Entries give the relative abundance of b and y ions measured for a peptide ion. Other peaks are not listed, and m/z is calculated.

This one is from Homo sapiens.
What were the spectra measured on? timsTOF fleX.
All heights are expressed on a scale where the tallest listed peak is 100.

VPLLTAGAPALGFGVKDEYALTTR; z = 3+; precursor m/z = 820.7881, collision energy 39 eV
724.399,32 "y(6)"
820.936,25 "y(15)++"
869.462,82 "y(16)++"
933.491,30 "y(18)++"
968.468,27 "y(8)"
969.010,36 "y(19)++"
1019.534,100 "y(20)++"
1076.076,23 "y(21)++"
1096.563,59 "y(9)"
1132.618,23 "y(22)++"

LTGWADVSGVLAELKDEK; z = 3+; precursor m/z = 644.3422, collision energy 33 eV
644.304,76 "b(6)"
737.393,62 "y(14)++"
830.404,54 "b(8)"
832.441,29 "y(7)"
887.426,36 "b(9)"
909.468,94 "y(17)++"
945.525,56 "y(8)"
1044.594,28 "y(9)"
1101.615,60 "y(10)"
1170.615,100 "b(12)"

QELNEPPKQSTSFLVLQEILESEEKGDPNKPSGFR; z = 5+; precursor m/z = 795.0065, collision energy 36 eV
614.278,29 "b(5)"
774.376,33 "y(14)++"
800.404,94 "b(14)++"
838.897,41 "y(15)++"
849.938,34 "b(15)++"
895.439,59 "y(16)++"
902.484,53 "y(8)"
906.481,43 "b(16)++"
936.479,11 "b(8)"
951.981,49 "y(17)++"
970.510,53 "b(17)++"
1016.503,29 "y(18)++"
1017.511,56 "y(9)"
1035.031,49 "b(18)++"
1080.532,100 "y(19)++"
1091.573,90 "b(19)++"
1137.074,94 "y(20)++"
1410.724,28 "y(25)++"

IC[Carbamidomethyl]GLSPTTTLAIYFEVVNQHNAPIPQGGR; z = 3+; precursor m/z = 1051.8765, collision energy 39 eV
963.484,39 "y(17)++"
1020.026,33 "y(18)++"
1044.539,74 "b(10)"
1046.549,88 "y(10)"
1055.545,100 "y(19)++"
1115.577,16 "b(11)"
1355.701,30 "y(25)++"

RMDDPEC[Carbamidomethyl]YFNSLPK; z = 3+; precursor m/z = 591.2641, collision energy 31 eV
685.308,85 "y(11)++"
744.298,50 "b(6)"
868.456,81 "y(7)"
904.329,100 "b(7)"
1028.487,48 "y(8)"
1067.392,52 "b(8)"

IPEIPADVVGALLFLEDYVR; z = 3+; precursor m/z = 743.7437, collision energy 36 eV
736.388,75 "b(7)"
794.404,32 "y(6)"
934.524,32 "b(9)"
941.473,53 "y(7)"
991.546,66 "b(10)"
1054.557,100 "y(8)"
1062.583,33 "b(11)"

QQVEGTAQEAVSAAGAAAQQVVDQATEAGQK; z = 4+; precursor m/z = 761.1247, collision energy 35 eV
832.416,40 "y(8)"
907.456,51 "y(19)++"
947.443,40 "y(9)"
950.972,45 "y(20)++"
971.443,10 "b(9)"
1000.506,88 "y(21)++"
1042.480,73 "b(10)"
1046.511,100 "y(10)"
1100.546,13 "y(23)++"
1141.548,29 "b(11)"
1145.580,95 "y(11)"

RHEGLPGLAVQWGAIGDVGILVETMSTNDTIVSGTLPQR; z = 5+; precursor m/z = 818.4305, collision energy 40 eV
747.390,26 "b(7)"
810.406,29 "y(15)++"
857.484,72 "y(8)"
860.474,12 "b(8)"
879.458,83 "b(17)++"
928.992,29 "b(18)++"
931.511,47 "b(9)"
957.503,60 "b(19)++"
970.568,92 "y(9)"
974.986,33 "y(18)++"
1014.045,100 "b(20)++"
1030.579,31 "b(10)"
1070.587,66 "b(21)++"
1071.616,73 "y(10)"
1158.638,10 "b(11)"
1472.776,36 "b(14)"

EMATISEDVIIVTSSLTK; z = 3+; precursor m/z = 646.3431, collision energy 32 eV
803.451,37 "y(15)++"
848.509,39 "y(8)"
877.361,72 "b(8)"
961.593,100 "y(9)"
976.429,99 "b(9)"
1060.661,29 "y(10)"
1089.513,53 "b(10)"
1175.688,38 "y(11)"
1202.597,39 "b(11)"

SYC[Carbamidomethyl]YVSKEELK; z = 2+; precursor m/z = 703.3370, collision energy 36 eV
832.477,100 "y(7)"
995.541,100 "y(8)"
1017.435,50 "b(8)"
1146.477,61 "b(9)"
1155.571,76 "y(9)"

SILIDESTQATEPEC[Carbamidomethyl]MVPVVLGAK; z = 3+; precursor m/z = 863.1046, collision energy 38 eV
782.513,11 "y(8)"
800.907,100 "y(15)++"
859.441,26 "b(8)"
864.937,32 "y(16)++"
913.554,11 "y(9)"
958.976,48 "y(18)++"
987.499,29 "b(9)"
1058.536,45 "b(10)"
1073.585,57 "y(10)"
1159.584,57 "b(11)"
1194.095,40 "y(22)++"